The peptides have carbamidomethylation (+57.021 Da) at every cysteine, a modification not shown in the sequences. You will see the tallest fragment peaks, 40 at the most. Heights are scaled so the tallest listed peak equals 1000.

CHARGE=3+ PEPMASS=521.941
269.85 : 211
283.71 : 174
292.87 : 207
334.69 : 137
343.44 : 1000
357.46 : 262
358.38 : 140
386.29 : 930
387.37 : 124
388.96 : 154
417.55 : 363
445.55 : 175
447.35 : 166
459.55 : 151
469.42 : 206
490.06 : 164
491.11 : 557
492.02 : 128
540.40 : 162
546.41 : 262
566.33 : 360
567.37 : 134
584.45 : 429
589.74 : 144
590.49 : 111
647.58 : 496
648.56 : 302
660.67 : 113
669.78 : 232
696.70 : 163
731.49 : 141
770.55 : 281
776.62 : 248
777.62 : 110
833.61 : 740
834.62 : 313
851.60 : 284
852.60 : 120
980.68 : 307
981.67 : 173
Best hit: RTQPT[Dehydrated]FGFTVNWK 0.35; else RTQPTFGFT[Dehydrated]VNWK 0.15
Localization is not certain.
Neutral mass: 1562.801 Da
What each peak is, assuming the first:
386.29 → b(3)
647.58 → y(5)
566.33 → b(5)
851.60 → y(7)
770.55 → b(7)
357.46 → b(6)++
546.41 → y(4)
283.71 → b(5)++
447.35 → y(3)
388.96 → y(6)-H2O++
459.55 → b(8)++
567.37 → b(5) isotope
387.37 → b(3) isotope
852.60 → y(7) isotope

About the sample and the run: The sample material stems from Homo sapiens. Conditions of this sample: strain: MDA-MB-231; material: cells; extract: avidin pulldown of biotinylated proteins. Digestion: trypsin. The experiment used LTQ Orbitrap Velos as its mass spectrometer. MS2 resolution: low (0.5 m/z tolerance).